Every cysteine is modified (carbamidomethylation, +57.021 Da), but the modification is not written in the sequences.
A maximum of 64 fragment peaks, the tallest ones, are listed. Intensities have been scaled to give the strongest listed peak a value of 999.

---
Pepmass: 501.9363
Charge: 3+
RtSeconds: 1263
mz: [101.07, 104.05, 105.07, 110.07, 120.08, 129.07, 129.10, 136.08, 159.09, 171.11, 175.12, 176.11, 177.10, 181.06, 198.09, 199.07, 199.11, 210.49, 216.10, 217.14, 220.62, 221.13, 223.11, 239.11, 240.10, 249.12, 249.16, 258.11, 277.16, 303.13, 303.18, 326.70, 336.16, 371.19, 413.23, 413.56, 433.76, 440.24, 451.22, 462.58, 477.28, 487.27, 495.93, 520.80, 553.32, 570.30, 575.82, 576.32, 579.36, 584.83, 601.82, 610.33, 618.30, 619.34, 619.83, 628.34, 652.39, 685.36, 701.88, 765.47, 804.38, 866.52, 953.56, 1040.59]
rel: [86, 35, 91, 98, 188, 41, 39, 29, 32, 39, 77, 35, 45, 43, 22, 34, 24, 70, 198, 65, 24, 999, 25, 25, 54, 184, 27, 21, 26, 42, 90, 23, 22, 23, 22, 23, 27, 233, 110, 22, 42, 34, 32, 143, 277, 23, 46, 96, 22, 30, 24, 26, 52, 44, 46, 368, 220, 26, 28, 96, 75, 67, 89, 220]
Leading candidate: TFSQSSTLVIHQR (confident, 99%)
Mods: none; Chemical formula: C65H106N20O21; Share of listed intensity explained: 77%; From protein: Zinc finger protein 572 (ZNF572, Q7Z3I7); Residues: 420-432; Residues whose order the peaks leave open: none
Labelled peaks: 101.07 Q immonium, 110.07 H immonium, 120.08 F immonium, 175.12 y(1), 198.09 internal-SQ-H2O, 216.10 internal-SQ, 220.62 y(3)^2, 221.13 a(2), 249.12 b(2), 277.16 y(4)^2, 303.13 internal-SQS, 303.18 y(2), 326.70 y(5)^2, 336.16 b(3), 433.76 y(7)^2, 440.24 y(3), 477.28 y(8)^2, 495.93 precursor-H2O^3, 520.80 y(9)^2, 553.32 y(4), 575.82 y(10)-H2O^2, 576.32 y(10)-NH3^2, 584.83 y(10)^2, 619.34 y(11)-H2O^2, 619.83 y(11)-NH3^2, 628.34 y(11)^2, 652.39 y(5), 701.88 y(12)^2, 765.47 y(6), 866.52 y(7), 953.56 y(8), 1040.59 y(9)

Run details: In terms of species, the sample is from Homo sapiens. Conditions of this sample: strain: U2OS; material: cells; method: Q Exactive HF; fraction: F6. Enzymatic digestion was performed using trypsin. Fragmentation used: HCD.